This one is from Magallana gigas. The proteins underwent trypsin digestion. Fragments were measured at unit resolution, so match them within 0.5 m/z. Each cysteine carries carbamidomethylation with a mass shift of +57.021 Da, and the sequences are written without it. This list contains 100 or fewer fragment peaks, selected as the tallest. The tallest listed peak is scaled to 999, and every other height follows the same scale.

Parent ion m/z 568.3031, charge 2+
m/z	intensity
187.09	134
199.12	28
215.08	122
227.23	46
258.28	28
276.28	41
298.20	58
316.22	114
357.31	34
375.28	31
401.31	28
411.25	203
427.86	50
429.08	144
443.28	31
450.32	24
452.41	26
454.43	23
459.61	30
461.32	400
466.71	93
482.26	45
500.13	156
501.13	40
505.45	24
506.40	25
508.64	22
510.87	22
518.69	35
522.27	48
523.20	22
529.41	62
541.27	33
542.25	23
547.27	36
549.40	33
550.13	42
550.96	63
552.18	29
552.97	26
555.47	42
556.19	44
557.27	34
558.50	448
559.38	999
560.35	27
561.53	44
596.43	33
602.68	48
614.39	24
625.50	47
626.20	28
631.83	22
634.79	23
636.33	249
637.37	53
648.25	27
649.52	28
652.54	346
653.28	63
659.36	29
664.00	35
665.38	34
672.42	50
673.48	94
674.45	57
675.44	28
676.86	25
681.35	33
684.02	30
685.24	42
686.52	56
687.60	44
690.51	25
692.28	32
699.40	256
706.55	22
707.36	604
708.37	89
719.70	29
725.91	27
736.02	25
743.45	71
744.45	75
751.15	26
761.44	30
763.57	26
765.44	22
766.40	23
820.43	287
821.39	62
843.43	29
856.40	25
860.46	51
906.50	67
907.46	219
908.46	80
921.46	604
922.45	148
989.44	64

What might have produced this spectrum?
DVTLANFVEK
Confidence: secure, 99%
Lower-ranked matches: n/a

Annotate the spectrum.
a_2 at 187.09; b_2 at 215.08; b_3-H2O at 298.20; b_3 at 316.22; y_3 at 375.28; a_4 at 401.31; b_4-H2O at 411.25; b_4 at 429.08; y_8^2 at 461.32; b_5-H2O at 482.26; b_5 at 500.13; b_5 13C at 501.13; y_4 at 522.27; y_4 13C at 523.20; parent-H2O^2 at 559.38; y_5 at 636.33; y_5 13C at 637.37; y_6 at 707.36; y_6 13C at 708.37; b_7 at 761.44; y_7 at 820.43; y_7 13C at 821.39; b_8-NH3 at 843.43; b_8 at 860.46; y_8 at 921.46; y_8 13C at 922.45; b_9 at 989.44

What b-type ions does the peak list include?
b2, b3, b4, b5, b7, b8 and b9.

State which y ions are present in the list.
y3, y4, y5, y6, y7 and y8.

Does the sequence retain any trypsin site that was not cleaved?
No.